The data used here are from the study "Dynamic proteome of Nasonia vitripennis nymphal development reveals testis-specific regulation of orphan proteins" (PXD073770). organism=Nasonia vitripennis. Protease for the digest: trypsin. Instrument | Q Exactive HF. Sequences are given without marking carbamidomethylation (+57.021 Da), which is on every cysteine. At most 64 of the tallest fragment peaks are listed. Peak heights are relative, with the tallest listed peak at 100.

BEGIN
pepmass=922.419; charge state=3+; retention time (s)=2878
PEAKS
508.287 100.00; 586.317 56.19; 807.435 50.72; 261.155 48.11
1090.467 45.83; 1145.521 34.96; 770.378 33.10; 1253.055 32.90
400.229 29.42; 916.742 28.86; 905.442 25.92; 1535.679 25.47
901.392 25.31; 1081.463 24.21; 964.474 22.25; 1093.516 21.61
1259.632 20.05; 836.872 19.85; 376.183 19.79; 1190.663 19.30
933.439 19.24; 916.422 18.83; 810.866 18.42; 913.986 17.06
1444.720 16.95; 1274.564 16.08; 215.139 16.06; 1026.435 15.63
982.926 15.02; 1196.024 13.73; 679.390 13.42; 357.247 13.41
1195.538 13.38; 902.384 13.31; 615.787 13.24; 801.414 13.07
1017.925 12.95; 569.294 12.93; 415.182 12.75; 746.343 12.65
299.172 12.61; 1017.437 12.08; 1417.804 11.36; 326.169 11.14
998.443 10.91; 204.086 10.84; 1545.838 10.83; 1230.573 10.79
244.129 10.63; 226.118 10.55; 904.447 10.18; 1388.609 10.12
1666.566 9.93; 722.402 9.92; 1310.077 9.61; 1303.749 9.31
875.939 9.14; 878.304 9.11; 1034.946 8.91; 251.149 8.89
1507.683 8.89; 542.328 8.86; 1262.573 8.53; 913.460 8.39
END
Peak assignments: 261.16: y2 +NK | 376.18: y3 +D | 586.32: y5 +PL | 801.41: y7 +SQ | 964.47: y8 +Y | 1093.52: y9 +E | 1230.57: y10 +H | 615.79: y10++ | 746.34: y13++ +GGF | 810.87: y14++ +E | 998.44: y17++ +YPD | 770.38: b8 | 933.44: b9 +Y | 1145.52: b11 +PD | 1274.56: b12 +E | 1388.61: b14 +GG | 1535.68: b15 +F | 836.87: b16++ +H | 901.39: b17++ +E | 982.93: b18++ +Y | 1026.44: b19++ +S | 1090.47: b20++ +Q | 1195.54: b22++ +PL | 1253.06: b23++ +D | 1310.08: b24++ +N | 244.13: y2-NH3 | 569.29: y5-NH3 | 1017.44: b19-H2O++ | 1017.93: b19-NH3++ | 1081.46: b20-H2O++ | 215.14: a2 | 905.44: a9 | 1507.68: a15 | 916.42: precursor-H2O+++ | 916.74: precursor-NH3+++ | 226.12: int QP | 326.17: int PLD
Rank 1: ELAAGRGDYPDEGGFHEYSQPLDNK (0.99)
Modifications: none; Chemical formula: C120H173N33O43; Monoisotopic mass: 2764.2365 Da; Intensity explained: 62%
Likely also present: NAIQNLNGQLVHGQPIK, charge 2, m/z 922.51; its peaks: 299.17: b3 | 357.25: y3 | 542.33: y5 | 679.39: y6 | 1190.66: y11 | 1303.75: y12